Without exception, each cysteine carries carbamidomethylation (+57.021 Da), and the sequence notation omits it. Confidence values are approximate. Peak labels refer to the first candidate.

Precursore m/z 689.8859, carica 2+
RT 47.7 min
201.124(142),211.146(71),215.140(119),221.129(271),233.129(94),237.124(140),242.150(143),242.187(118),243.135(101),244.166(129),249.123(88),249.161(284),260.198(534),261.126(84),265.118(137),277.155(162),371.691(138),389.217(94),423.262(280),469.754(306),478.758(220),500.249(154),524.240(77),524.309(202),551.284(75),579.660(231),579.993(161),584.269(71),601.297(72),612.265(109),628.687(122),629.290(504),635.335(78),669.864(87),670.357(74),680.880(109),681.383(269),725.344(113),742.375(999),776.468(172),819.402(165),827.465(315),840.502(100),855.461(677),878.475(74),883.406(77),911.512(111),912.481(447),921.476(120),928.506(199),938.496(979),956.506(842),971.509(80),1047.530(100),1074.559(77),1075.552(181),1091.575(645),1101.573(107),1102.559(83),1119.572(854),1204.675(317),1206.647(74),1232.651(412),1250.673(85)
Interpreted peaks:
742.38	b(6)
938.50	b(8)-H2O
1119.57	b(9)
956.51	b(8)
855.46	b(7)
1091.58	a(9)
260.20	y(2)
629.29	b(5)
1232.65	b(10)
827.47	a(7)
469.75	b(8)-H2O++
249.16	internal-YL-CO
423.26	y(3)
478.76	b(8)++
524.31	y(4)
277.16	internal-YL
500.25	b(4)
237.12	internal-TY-CO
371.69	b(6)++
265.12	internal-TY
215.14	internal-LT
242.19	y(2)-H2O
725.34	b(6)-NH3
680.88	precursor-H2O++
612.27	b(5)-NH3
243.14	internal-EL
551.28	b(9)-H2O++
601.30	a(5)
Interpretation: RDVEELLTYLK
Estimated confidence: 0.99
Formula: C62H103N15O20
Calculated mass: 1377.7504 Da
Error: +5.0 ppm
Share of listed intensity explained: 66%
Cleavages seen: 7 of 10
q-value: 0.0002
Protein match: Fructose-1,6-bisphosphatase isozyme 2 (LOC113510666, A0A6J1W9W1)
Protein positions: 326-336
Residues the ladder does not order: R1-E4

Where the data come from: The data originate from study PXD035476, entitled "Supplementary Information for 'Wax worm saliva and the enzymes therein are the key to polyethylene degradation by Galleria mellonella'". The sample material stems from Galleria mellonella. The study asks whether wax worm (Galleria mellonella larva) saliva and its enzymes oxidize and depolymerize polyethylene. Saliva proteins were profiled by shotgun proteomics, and fractions from size exclusion and ion exchange chromatography were analysed to narrow down candidate oxidases. Proteins were subjected to digestion with trypsin. These spectra were measured on Q Exactive HF.